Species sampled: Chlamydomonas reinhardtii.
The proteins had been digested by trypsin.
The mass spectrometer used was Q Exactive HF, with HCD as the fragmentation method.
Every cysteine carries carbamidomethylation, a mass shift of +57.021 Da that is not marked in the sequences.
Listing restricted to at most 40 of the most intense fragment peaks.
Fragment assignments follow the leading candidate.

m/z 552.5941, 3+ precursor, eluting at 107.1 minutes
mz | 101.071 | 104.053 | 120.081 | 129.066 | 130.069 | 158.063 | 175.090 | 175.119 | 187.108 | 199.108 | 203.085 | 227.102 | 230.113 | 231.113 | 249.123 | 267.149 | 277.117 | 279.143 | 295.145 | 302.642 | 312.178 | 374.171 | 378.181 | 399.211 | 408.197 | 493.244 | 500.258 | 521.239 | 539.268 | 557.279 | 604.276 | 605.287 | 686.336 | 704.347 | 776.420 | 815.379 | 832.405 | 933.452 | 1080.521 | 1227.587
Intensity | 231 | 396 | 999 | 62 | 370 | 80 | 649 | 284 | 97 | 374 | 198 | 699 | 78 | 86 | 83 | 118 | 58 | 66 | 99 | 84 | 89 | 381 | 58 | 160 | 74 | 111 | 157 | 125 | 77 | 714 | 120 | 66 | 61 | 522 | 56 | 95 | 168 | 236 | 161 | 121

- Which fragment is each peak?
  imm F (120.081) | y5 (557.279) | int(PE) (227.102) | a2 (175.090) | y6 (704.347) | imm M (104.053) | int(PEF) (374.171) | int(PE-CO) (199.108) | y1 (175.119) | y8 (933.452) | imm Q (101.071) | b2 (203.085) | y7 (832.405) | y9 (1080.521) | y3 (399.211) | y4 (500.258) | int(PEFF) (521.239) | y10 (1227.587) | int(FF-CO) (267.149) | int(FF) (295.145) | y7-NH3 (815.379) | y2 (312.178) | int(FT-H2O) (231.113) | int(FT) (249.123) | int(TQ) (230.113) | y5-H2O (539.268) | y7-NH3 2+ (408.197) | y10-H2O 2+ (605.287) | y5 2+ (279.143) | y6-H2O (686.336) | int(EF) (277.117)

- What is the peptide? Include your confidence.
  MAPEFFTQFGTSHR
How sure: 0.99
Other contenders: n/a

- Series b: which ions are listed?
  b2.

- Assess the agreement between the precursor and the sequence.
  With a calculated m/z of 552.5927, the error comes to +2.6 ppm.

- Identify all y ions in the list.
  y1, y2, y3, y4, y5, y6, y7, y8, y9 and y10.

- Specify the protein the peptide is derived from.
  Flagellar protofilament ribbon protein (RIB43a, Q9M6B0), residues 354 to 367.